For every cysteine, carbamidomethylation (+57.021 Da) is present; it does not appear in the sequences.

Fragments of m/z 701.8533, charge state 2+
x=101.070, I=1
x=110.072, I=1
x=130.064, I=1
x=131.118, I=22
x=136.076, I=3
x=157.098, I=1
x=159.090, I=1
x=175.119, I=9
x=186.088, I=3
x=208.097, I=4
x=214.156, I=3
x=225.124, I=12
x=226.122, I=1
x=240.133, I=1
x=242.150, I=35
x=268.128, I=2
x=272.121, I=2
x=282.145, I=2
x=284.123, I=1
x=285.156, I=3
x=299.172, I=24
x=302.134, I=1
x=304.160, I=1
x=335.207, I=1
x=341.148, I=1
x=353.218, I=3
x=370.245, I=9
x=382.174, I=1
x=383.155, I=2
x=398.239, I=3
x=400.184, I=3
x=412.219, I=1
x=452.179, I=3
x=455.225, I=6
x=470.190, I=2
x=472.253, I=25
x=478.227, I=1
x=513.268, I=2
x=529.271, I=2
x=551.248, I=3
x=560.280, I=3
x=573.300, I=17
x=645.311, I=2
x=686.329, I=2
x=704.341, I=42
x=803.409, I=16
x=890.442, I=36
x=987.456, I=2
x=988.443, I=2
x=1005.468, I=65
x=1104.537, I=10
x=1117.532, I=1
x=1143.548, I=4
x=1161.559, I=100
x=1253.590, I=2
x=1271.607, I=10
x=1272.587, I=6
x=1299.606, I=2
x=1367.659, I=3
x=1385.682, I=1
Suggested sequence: LQGVDSVMTPAER
Est. probability: 99%
Molecular formula: C58H99N17O21S; Theoretical neutral mass: 1401.6922 Da; Intensity explained: 86%; Backbone bonds with an ion: 11 of 12; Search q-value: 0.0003; Neutral mass: 1401.692 Da; Stretches of unproven order: P10-A11
Peak labels:
101.070 → Q immonium
157.098 → internal GV
175.119 → y1
186.088 → internal QG
214.156 → a2
225.124 → b2-NH3
242.150 → b2
282.145 → b3-NH3
284.123 → internal VDS-H2O
285.156 → internal QGV
299.172 → b3
302.134 → internal VDS
304.160 → y2
370.245 → a4
398.239 → b4
400.184 → internal QGVD
455.225 → y4-NH3
472.253 → y4
513.268 → b5
573.300 → y5
645.311 → y12 2+
686.329 → y6-H2O
704.341 → y6
803.409 → y7
890.442 → y8
987.456 → y9-H2O
988.443 → y9-NH3
1005.468 → y9
1104.537 → y10
1143.548 → y11-H2O
1161.559 → y11
1271.607 → y12-H2O
1272.587 → y12-NH3

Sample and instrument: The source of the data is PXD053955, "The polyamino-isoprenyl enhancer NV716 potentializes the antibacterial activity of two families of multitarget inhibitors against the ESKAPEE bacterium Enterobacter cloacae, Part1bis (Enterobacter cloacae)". Species sampled: Enterobacter cloacae. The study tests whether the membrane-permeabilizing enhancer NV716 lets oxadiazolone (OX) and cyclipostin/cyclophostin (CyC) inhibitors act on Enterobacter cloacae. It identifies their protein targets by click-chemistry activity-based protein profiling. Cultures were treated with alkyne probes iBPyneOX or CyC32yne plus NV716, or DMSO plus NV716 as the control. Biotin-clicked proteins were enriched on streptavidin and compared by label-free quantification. Conditions of this sample: strain: ATCC 23355; material: cell lysate; extract: streptavidin enrichment of click-labelled proteins. Digestion: trypsin. Instrument for these spectra: Q Exactive Plus. Peaks come from MaxQuant's processed lists, in which most multiply charged fragments are given as 1+.